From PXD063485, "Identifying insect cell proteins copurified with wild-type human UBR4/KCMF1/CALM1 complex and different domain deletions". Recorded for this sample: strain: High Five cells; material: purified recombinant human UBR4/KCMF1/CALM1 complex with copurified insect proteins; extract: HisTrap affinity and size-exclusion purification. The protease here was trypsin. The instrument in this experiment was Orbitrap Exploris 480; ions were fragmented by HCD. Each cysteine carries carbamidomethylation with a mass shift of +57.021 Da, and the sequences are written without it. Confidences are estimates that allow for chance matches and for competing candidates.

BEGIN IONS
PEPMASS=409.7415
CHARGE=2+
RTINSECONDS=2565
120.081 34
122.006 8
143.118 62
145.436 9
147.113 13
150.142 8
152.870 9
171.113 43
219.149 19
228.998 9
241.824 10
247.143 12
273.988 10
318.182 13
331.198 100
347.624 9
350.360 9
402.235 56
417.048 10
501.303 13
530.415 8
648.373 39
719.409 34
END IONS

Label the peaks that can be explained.
  147.113 y_1
  331.198 y_3
  402.235 y_4
  501.303 y_5
  648.373 y_6
  719.409 y_7
  171.113 b_2
  318.182 b_3
  143.118 a_2
  219.149 int(FV-CO)
  247.143 int(FV)
  120.081 imm F

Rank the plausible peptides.
VAFVAPSK
Conf.: 0.99
Runners-up: -

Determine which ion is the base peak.
The peak at m/z 331.198 belongs to y_3, i.e. the last 3 residues (PSK), charge 1+.